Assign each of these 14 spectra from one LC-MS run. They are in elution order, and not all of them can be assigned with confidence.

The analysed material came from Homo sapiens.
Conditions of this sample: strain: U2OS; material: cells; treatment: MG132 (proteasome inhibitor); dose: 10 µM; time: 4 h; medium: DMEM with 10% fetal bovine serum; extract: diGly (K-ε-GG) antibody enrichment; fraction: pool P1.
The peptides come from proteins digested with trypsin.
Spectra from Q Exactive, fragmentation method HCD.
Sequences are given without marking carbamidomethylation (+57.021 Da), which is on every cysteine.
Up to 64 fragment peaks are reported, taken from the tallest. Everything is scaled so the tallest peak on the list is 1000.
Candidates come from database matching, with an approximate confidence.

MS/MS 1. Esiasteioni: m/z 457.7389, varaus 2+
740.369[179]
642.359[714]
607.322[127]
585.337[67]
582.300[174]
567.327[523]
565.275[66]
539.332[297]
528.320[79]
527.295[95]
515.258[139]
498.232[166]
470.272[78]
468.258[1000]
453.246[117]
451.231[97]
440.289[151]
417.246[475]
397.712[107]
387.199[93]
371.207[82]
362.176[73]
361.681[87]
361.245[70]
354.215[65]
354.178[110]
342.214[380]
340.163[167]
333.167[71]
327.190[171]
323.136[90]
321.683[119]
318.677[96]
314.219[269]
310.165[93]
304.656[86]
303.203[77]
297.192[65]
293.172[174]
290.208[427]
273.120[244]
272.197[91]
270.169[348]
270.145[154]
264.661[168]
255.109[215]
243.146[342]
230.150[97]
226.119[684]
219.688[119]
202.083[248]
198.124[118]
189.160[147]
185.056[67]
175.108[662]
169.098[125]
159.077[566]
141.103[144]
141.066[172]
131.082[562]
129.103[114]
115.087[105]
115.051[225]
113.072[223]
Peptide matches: {"ASNPQK(gg)VG": "near certain, 98%"}
Formula: C37H63N13O14; Monoisotopic mass: 913.4617 Da; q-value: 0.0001; Protein match: RNA-binding protein Nova-2 (NOVA2, Q9UNW9); Observed mass: 913.463 Da
Peak labels: 175.11 y_2, 417.25 y_3, 642.36 y_5, 321.68 y_5 2+, 159.08 b_2, 273.12 b_3, 498.23 b_5, 740.37 b_6, 527.30 y_4-H2O, 141.07 b_2-H2O, 255.11 b_3-H2O, 361.68 b_6-H2O 2+, 362.18 b_6-NH3 2+, 131.08 a_2, 340.16 int NPQ, 468.26 int PQK(gg), 470.27 int QK(gg)V, 567.33 int PQK(gg)V, 582.30 int NPQK(gg)

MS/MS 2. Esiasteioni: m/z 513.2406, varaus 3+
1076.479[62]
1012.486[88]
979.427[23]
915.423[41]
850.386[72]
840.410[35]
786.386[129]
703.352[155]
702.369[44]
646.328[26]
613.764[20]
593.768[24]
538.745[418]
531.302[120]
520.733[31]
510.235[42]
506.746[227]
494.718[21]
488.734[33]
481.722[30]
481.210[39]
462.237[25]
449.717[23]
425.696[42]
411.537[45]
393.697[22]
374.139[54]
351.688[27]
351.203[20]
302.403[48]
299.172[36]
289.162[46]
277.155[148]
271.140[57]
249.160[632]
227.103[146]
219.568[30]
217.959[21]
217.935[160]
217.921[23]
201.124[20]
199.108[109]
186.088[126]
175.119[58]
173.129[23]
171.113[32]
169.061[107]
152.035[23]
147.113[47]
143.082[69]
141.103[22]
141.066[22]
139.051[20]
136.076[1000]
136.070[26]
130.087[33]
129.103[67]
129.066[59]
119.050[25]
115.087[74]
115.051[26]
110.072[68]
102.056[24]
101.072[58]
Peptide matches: {"YLGQPEM(ox)GDK(gg)NR": "near certain, 99%"}
Formula: C63H100N20O23S; Monoisotopic mass: 1536.6991 Da; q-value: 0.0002; Protein match: Mediator of RNA polymerase II transcription subunit 18 (MED18, Q9BUE0); Observed mass: 1536.700 Da
Peak labels: 175.12 y_1, 289.16 y_2, 531.30 y_3, 646.33 y_4, 703.35 y_5, 850.39 y_6, 425.70 y_6 2+, 979.43 y_7, 1076.48 y_8, 538.75 y_8 2+, 277.16 b_2, 462.24 b_4, 786.39 y_6-CH4SO, 393.70 y_6-CH4SO 2+, 481.21 y_7-H2O 2+, 1012.49 y_8-CH4SO, 506.75 y_8-CH4SO 2+, 593.77 y_9-H2O 2+, 249.16 a_2, 171.11 int LG, 186.09 int GQ, 199.11 int PE-CO, 227.10 int PE, 299.17 int LGQ, 374.14 int PEM(ox), 101.07 Imm-Q, 102.06 Imm-E, 136.08 Imm-Y

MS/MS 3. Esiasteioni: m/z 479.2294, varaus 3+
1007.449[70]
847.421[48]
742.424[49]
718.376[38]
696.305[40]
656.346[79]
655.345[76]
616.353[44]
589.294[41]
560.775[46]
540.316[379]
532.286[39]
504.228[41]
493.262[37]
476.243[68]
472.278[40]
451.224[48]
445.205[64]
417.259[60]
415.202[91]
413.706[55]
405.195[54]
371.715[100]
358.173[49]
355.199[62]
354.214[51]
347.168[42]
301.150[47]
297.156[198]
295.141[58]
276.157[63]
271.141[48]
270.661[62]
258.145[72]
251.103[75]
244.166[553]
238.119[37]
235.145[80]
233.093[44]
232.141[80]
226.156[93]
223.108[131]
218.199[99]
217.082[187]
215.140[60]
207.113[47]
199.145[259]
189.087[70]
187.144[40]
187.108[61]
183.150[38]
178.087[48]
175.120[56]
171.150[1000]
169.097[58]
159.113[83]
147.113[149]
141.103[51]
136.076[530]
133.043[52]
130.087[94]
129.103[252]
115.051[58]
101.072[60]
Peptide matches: {"VSELCEK(gg)AEEK": "near certain, 99%"}
Formula: C58H98N16O24S; Monoisotopic mass: 1434.6661 Da; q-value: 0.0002; Protein match: MORF4 family-associated protein 1-like 1 (MRFAP1L1, Q96HT8); Observed mass: 1434.666 Da
Peak labels: 147.11 y_1, 276.16 y_2, 405.20 y_3, 476.24 y_4, 718.38 y_5, 847.42 y_6, 1007.45 y_7, 504.23 y_7 2+, 560.78 y_8 2+, 187.11 b_2, 129.10 y_1-H2O, 130.09 y_1-NH3, 258.15 y_2-H2O, 415.20 y_6-H2O 2+, 169.10 b_2-H2O, 159.11 a_2, 133.04 Imm-C(cam)

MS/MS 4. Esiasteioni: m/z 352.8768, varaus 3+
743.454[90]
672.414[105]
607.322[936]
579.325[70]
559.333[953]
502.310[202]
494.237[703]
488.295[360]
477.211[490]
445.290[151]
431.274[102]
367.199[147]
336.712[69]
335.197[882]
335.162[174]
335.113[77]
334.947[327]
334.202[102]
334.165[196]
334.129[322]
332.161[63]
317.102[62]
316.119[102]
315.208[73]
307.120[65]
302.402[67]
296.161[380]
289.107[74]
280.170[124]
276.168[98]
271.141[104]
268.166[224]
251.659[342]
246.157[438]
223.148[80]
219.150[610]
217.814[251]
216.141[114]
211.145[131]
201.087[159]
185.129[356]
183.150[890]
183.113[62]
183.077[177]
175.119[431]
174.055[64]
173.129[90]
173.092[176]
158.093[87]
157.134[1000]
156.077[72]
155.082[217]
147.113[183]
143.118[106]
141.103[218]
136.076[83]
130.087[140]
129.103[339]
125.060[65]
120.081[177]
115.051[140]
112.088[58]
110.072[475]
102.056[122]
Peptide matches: {"EAIAIAK(gg)AR": "near certain, 99%"}
Formula: C45H81N15O14; Monoisotopic mass: 1055.6087 Da; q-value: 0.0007; Protein match: Gem-associated protein 5 (GEMIN5, Q8TEQ6); Observed mass: 1055.609 Da
Peak labels: 175.12 y_1, 246.16 y_2, 488.30 y_3, 559.33 y_4, 280.17 y_4 2+, 672.41 y_5, 336.71 y_5 2+, 743.45 y_6, 201.09 b_2, 158.09 y_1-NH3, 183.08 b_2-H2O, 296.16 b_3-H2O, 367.20 b_4-H2O, 102.06 a_1, 173.09 a_2, 112.09 Imm-R-NH3

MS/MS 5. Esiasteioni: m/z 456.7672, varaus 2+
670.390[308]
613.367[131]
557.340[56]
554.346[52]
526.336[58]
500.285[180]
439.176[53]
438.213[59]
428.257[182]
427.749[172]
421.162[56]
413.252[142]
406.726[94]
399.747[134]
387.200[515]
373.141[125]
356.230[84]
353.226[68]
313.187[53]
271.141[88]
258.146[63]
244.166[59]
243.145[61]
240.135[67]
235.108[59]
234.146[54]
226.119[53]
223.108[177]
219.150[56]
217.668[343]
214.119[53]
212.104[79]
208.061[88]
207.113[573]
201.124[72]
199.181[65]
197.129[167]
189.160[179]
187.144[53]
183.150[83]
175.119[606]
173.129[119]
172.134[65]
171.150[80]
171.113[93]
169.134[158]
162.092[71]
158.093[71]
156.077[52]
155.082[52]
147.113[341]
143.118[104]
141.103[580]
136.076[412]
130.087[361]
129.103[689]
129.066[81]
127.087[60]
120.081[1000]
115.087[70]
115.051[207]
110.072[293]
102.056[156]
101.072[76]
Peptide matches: {"K(gg)GLLPDR": "near certain, 99%"}
Formula: C39H69N13O12; Monoisotopic mass: 911.5189 Da; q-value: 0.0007; Protein match: Adenylate cyclase type 3 (ADCY3, O60266); Observed mass: 911.520 Da
Peak labels: 175.12 y_1, 387.20 y_3, 500.29 y_4, 613.37 y_5, 670.39 y_6, 413.25 b_3, 526.34 b_4, 158.09 y_1-NH3

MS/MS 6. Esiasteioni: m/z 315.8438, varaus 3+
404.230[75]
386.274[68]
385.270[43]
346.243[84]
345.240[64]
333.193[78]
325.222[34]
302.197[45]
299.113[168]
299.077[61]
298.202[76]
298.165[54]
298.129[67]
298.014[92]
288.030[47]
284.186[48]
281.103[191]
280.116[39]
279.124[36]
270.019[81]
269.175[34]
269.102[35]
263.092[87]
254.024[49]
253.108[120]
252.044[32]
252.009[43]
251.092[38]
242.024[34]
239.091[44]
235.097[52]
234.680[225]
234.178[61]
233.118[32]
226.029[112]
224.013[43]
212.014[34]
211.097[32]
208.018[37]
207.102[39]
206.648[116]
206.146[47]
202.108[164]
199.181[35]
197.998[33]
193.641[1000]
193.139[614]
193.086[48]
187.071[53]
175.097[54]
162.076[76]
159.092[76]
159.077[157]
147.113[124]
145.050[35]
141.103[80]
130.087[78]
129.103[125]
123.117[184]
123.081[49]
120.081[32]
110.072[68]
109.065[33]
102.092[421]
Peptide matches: {"DAK(gg)IAWK": "very likely, 90%"}
Formula: C43H68N12O12; Monoisotopic mass: 944.5080 Da; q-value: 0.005; Protein match: Probable JmjC domain-containing histone demethylation protein 2C (JMJD1C, Q15652); Observed mass: 944.510 Da
Peak labels: 147.11 y_1, 333.19 y_2, 404.23 y_3, 187.07 b_2, 129.10 y_1-H2O, 130.09 y_1-NH3, 298.17 b_5-H2O 2+, 159.08 a_2, 159.09 Imm-W

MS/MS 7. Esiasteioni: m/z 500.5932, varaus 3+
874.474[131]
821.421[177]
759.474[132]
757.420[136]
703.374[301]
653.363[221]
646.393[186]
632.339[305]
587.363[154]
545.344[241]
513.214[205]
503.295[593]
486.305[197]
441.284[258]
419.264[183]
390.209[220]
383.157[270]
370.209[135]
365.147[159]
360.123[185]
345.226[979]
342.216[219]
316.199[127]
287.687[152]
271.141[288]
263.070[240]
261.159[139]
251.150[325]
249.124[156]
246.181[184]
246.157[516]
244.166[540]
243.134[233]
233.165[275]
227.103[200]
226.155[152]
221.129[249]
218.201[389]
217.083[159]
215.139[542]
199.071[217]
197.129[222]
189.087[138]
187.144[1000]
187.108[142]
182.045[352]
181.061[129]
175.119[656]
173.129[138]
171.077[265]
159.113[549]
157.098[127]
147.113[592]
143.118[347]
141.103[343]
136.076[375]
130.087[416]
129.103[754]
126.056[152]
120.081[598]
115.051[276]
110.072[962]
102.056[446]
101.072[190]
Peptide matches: {"DM(ox)IHIADTK(gg)VAR": "near certain, 99%"}
Formula: C62H106N20O21S; Monoisotopic mass: 1498.7562 Da; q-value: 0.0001; Protein match: Eukaryotic translation initiation factor 3 subunit L (EIF3L, Q9Y262); Observed mass: 1498.758 Da
Peak labels: 175.12 y_1, 246.16 y_2, 345.23 y_3, 587.36 y_4, 874.47 y_7, 263.07 b_2, 513.21 b_4, 199.07 b_2-CH4SO, 110.07 Imm-H

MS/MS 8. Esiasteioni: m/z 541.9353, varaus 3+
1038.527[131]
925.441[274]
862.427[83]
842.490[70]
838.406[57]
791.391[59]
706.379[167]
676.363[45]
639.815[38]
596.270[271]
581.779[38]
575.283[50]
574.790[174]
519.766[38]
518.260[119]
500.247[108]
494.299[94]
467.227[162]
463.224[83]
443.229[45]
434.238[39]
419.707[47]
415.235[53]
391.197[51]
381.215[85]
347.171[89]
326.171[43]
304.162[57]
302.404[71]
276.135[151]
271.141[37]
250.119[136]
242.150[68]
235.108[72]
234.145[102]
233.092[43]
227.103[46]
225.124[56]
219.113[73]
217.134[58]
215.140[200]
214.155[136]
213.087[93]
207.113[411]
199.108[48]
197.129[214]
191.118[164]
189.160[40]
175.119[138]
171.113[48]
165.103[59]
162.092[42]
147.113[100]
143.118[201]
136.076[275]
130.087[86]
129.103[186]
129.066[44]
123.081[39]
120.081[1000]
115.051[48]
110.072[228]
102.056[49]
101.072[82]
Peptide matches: {"NYK(gg)NHFPDIFSK": "very likely, 90%"}
Formula: C75H106N20O21; Monoisotopic mass: 1622.7841 Da; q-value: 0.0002; Protein match: Melanoma-associated antigen 8 (MAGEA8, P43361); Observed mass: 1622.784 Da
Peak labels: 147.11 y_1, 234.15 y_2, 381.22 y_3, 494.30 y_4, 706.38 y_6, 129.10 y_1-H2O, 130.09 y_1-NH3, 250.12 a_2, 326.17 int PDI, 110.07 Imm-H, 120.08 Imm-F, 136.08 Imm-Y

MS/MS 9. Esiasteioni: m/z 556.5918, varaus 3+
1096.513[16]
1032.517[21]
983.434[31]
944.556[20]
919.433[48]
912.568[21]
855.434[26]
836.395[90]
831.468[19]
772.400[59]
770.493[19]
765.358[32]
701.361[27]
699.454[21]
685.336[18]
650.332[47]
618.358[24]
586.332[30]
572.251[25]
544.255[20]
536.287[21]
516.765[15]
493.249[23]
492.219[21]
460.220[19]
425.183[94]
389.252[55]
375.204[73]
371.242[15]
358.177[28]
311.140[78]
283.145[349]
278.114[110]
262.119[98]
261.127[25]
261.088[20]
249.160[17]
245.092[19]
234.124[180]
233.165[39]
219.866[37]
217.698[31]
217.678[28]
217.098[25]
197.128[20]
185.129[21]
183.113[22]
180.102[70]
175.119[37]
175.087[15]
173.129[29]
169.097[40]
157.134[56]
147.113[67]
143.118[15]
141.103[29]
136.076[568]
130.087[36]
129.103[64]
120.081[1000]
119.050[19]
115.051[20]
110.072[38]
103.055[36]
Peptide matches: {"FYNFLM(ox)ADNM(ox)K(gg)K": "near certain, 99%"}
Formula: C74H110N18O22S2; Monoisotopic mass: 1666.7483 Da; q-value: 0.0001; Protein match: Monoacylglycerol lipase ABHD2 (ABHD2, P08910); Observed mass: 1666.754 Da
Peak labels: 147.11 y_1, 389.25 y_2, 536.29 y_3, 650.33 y_4, 765.36 y_5, 836.40 y_6, 983.43 y_7, 492.22 y_7 2+, 1096.51 y_8, 311.14 b_2, 425.18 b_3, 572.25 b_4, 685.34 b_5, 129.10 y_1-H2O, 130.09 y_1-NH3, 371.24 y_2-H2O, 586.33 y_4-CH4SO, 701.36 y_5-CH4SO, 772.40 y_6-CH4SO, 919.43 y_7-CH4SO, 460.22 y_7-CH4SO 2+, 1032.52 y_8-CH4SO, 283.15 a_2, 544.26 a_4, 234.12 int NF-CO, 261.13 int LM(ox), 262.12 int NF, 278.11 int YN, 375.20 int NFL, 120.08 Imm-F, 136.08 Imm-Y

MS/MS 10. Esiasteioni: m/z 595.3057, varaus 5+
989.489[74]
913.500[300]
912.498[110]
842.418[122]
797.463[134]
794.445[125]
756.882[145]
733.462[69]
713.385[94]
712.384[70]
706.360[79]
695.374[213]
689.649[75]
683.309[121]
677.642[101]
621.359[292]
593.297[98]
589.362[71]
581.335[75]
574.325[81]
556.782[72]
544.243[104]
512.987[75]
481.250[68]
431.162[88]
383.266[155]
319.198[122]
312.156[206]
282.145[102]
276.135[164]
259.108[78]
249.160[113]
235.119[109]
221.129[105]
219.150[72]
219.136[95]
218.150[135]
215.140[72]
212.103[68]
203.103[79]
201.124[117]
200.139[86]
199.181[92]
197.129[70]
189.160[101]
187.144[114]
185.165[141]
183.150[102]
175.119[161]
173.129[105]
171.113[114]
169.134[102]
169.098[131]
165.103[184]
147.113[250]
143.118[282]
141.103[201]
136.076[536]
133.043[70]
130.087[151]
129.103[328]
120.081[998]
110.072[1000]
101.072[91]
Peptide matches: {"NPLGSTHPEATLK(gg)TAVEHATDEDILAK": "toss-up, 60%"}
Observed mass: 2971.492 Da
Peak labels: 147.11 y_1, 218.15 y_2, 556.78 y_10 2+, 706.36 y_13 2+, 756.88 y_14 2+, 212.10 b_2, 129.10 y_1-H2O, 130.09 y_1-NH3, 200.14 y_2-H2O, 201.12 y_2-NH3, 110.07 Imm-H

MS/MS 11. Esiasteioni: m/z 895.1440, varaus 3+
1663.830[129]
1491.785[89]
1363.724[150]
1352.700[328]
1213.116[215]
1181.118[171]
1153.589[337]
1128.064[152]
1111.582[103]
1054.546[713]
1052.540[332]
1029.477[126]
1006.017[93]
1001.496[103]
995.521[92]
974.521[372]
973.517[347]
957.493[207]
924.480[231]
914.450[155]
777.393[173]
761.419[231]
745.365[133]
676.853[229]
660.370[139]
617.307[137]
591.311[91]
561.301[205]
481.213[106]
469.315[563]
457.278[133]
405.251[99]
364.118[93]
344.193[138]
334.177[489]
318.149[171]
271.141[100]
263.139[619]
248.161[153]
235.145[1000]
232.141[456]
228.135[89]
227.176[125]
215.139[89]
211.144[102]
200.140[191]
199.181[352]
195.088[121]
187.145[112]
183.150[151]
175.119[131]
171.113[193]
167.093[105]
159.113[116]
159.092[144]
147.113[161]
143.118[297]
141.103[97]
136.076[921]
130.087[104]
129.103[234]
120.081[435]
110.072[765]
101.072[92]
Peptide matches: {"LLK(gg)TLTASEM(ox)LPLLDHWNTQTK": "very likely, 90%"}
Formula: C119H195N31O37S; Monoisotopic mass: 2682.4051 Da; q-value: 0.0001; Protein match: NEDD4-binding protein 2 (N4BP2, Q86UW6); Observed mass: 2682.410 Da
Peak labels: 147.11 y_1, 248.16 y_2, 591.31 y_5, 777.39 y_6, 914.45 y_7, 1029.48 y_8, 1352.70 y_11, 676.85 y_11 2+, 227.18 b_2, 469.32 b_3, 129.10 y_1-H2O, 130.09 y_1-NH3, 199.18 a_2, 364.12 int SEM(ox), 457.28 int LK(gg)T, 101.07 Imm-Q, 110.07 Imm-H, 159.09 Imm-W

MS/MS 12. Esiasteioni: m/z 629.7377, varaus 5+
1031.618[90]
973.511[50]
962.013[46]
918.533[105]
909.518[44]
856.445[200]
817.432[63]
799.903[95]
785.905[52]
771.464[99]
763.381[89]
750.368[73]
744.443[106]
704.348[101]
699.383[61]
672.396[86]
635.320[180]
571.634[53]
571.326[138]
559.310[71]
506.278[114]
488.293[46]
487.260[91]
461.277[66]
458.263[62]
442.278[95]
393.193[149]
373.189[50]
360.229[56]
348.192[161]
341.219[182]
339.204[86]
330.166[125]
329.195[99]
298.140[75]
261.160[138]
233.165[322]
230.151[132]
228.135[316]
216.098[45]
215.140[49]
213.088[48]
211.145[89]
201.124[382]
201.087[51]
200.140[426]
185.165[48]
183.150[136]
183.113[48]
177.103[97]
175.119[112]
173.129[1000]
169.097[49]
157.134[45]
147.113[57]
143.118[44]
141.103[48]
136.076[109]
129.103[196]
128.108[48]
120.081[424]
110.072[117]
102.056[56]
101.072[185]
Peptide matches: {"TVFLPAEVK(gg)AIGTEHDHVLPLQELAM(ox)R": "very likely, 90%"}
Formula: C140H226N38O42S; Monoisotopic mass: 3143.6438 Da; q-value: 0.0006; Protein match: Leucine-rich repeat-containing protein 28 (LRRC28, Q86X40); Observed mass: 3143.652 Da
Peak labels: 175.12 y_1, 393.19 y_3, 506.28 y_4, 635.32 y_5, 763.38 y_6, 973.51 y_8, 487.26 y_8 2+, 201.12 b_2, 348.19 b_3, 461.28 b_4, 329.20 y_3-CH4SO, 442.28 y_4-CH4SO, 699.38 y_6-CH4SO, 373.19 y_6-H2O 2+, 909.52 y_8-CH4SO, 183.11 b_2-H2O, 173.13 a_2, 298.14 int PAE, 339.20 int PLQ, 360.23 int VFL, 101.07 Imm-Q, 102.06 Imm-E, 110.07 Imm-H, 120.08 Imm-F

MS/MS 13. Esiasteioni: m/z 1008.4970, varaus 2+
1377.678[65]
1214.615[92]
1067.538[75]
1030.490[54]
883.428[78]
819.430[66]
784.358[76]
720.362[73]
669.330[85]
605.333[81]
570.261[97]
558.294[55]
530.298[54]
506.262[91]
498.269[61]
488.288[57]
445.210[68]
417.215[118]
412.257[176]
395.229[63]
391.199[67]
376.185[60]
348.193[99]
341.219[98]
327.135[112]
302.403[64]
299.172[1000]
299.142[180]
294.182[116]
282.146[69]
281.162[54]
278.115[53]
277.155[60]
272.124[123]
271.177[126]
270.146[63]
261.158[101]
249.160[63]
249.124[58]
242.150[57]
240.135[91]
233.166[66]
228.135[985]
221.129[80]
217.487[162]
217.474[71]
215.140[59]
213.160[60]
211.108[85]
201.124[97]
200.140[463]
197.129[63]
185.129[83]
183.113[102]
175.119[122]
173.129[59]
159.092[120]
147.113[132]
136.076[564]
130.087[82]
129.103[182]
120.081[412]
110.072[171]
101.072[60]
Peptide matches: {"NLALYYFTFVDVM(ox)EFK": "near certain, 99%"}
Formula: C98H138N18O26S; Monoisotopic mass: 2014.9750 Da; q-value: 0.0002; Protein match: Nck-associated protein 1 (NCKAP1, Q9Y2A7); Observed mass: 2014.979 Da
Peak labels: 147.11 y_1, 294.18 y_2, 570.26 y_4, 669.33 y_5, 784.36 y_6, 883.43 y_7, 1030.49 y_8, 228.14 b_2, 299.17 b_3, 412.26 b_4, 129.10 y_1-H2O, 130.09 y_1-NH3, 277.16 y_2-NH3, 506.26 y_4-CH4SO, 605.33 y_5-CH4SO, 720.36 y_6-CH4SO, 819.43 y_7-CH4SO, 1067.54 y_9-CH4SO, 1214.62 y_10-CH4SO, 1377.68 y_11-CH4SO, 211.11 b_2-NH3, 281.16 b_3-H2O, 282.15 b_3-NH3, 395.23 b_4-NH3, 558.29 b_5-NH3, 200.14 a_2, 271.18 a_3, 185.13 int LA, 221.13 int FT-CO, 249.12 int FT, 299.14 int YY-CO, 327.14 int YY, 348.19 int ALY, 120.08 Imm-F, 136.08 Imm-Y

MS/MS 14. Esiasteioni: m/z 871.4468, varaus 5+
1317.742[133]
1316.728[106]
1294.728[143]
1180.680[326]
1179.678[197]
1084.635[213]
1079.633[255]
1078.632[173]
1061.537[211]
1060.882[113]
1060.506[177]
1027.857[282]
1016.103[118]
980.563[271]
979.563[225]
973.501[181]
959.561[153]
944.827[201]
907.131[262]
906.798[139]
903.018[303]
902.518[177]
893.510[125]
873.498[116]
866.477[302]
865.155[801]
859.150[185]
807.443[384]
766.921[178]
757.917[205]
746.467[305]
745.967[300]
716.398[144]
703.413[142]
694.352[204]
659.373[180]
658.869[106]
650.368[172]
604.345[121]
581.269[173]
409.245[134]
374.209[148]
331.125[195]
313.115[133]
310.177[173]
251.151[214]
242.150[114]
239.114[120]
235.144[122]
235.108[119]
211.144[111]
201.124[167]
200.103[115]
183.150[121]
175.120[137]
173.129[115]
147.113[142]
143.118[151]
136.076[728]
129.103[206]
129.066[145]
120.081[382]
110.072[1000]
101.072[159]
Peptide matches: {"GAAGEQLSFAAGLVYSLSLLQATLHRYEHALSQCSVDVYK": "very likely, 90%"}
Formula: C194H302N52O60S; Monoisotopic mass: 4352.1900 Da; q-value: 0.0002; Protein match: Dynactin subunit 1 (DCTN1, Q14203); Observed mass: 4352.198 Da
Peak labels: 147.11 y_1, 310.18 y_2, 409.25 y_3, 906.80 y_23 3+, 973.50 y_25 3+, 1027.86 y_26 3+, 1060.88 y_27 3+, 129.07 b_2, 200.10 b_3, 1060.51 b_12, 129.10 y_1-H2O, 239.11 b_4-H2O, 101.07 a_2, 242.15 int AGL, 110.07 Imm-H, 120.08 Imm-F, 136.08 Imm-Y, 907.13 y_23 3+ isotope
Probably co-isolated: ESNIHLIPYIIHTVLYVLNTTR, charge 3, m/z 870.49; its peaks: 175.12 y_1, 331.13 b_3, 581.27 b_5, 604.35 y_5, 694.35 b_6, 703.41 y_6, 807.44 b_7, 866.48 y_7, 979.56 y_8, 1078.63 y_9, 1179.68 y_10, 1316.73 y_11